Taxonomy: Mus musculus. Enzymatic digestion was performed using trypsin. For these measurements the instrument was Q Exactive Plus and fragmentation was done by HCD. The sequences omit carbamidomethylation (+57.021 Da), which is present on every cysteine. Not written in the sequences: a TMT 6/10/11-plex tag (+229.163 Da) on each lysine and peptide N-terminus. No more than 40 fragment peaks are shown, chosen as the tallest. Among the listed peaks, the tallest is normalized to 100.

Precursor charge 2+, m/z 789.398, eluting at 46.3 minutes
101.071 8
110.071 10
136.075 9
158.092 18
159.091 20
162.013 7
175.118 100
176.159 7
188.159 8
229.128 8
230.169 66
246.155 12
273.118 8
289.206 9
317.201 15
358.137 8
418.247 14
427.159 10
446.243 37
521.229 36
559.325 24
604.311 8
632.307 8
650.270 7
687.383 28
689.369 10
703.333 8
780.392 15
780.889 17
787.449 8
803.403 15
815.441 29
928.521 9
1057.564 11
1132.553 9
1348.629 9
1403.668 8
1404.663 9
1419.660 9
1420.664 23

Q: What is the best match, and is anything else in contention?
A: SELQQLEGSSDR
Assignment confidence: 99%

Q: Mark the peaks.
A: 175.118 y1; 521.229 y5; 650.270 y6; 1132.553 y10; 317.201 b1; 446.243 b2; 559.325 b3; 687.383 b4; 815.441 b5; 928.521 b6; 1057.564 b7; 1403.668 b11; 158.092 y1-NH3; 273.118 y2-NH3; 289.206 a1; 418.247 a2; 787.449 a5; 780.392 precursor-H2O++; 780.889 precursor-NH3++; 101.071 Q immonium; 230.169 cleaved tag; 1404.663 b11 13C

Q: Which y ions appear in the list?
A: y1, y5, y6 and y10.

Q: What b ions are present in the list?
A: b1, b2, b3, b4, b5, b6, b7 and b11.